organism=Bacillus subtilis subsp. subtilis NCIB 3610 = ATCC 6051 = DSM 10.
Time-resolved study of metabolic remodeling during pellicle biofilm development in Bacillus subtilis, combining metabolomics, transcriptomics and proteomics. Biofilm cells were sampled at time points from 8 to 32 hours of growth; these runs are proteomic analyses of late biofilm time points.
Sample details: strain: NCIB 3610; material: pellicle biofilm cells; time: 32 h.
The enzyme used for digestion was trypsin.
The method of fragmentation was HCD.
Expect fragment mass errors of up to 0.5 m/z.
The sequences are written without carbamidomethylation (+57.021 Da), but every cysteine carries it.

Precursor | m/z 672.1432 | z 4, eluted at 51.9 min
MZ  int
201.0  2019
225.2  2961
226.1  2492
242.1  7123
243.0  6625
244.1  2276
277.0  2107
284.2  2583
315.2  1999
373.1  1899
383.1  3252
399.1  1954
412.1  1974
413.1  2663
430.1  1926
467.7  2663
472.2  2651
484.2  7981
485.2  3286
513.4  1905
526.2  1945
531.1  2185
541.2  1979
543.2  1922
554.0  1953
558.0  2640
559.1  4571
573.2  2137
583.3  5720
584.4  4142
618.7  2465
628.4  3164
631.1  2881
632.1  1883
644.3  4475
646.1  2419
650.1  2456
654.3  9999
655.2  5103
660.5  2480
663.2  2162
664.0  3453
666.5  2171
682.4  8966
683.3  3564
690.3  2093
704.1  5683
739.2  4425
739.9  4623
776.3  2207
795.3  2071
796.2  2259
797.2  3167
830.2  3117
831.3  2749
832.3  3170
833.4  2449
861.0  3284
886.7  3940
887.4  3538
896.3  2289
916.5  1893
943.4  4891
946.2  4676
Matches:
1. IITHPHVHLGMAVALENGLVVPVIR (prob. 0.90)
PTMs: none
Formula: C123H205N35O30S
Intensity explained: 31%
Bonds covered: 9 of 24
Source protein: Dihydrolipoyllysine-residue acetyltransferase component of acetoin cleaving system (acoC, O31550)
Residues: 256-280
Protein's organism: Bacillus subtilis
Order not fixed by the main ion series: I1-M11, E16-G18, P22-R25
Fragment ions: 484.2 (y4); 485.2 (y4 M+1); 531.1 (b15^3); 583.3 (y5); 618.7 (b11^2); 654.3 (b12^2); 682.4 (y6); 683.3 (y6 M+1); 690.3 (y13^2); 704.1 (b13^2); 739.2 (b14^2); 795.3 (y7); 796.2 (b15^2); 946.2 (b18^2)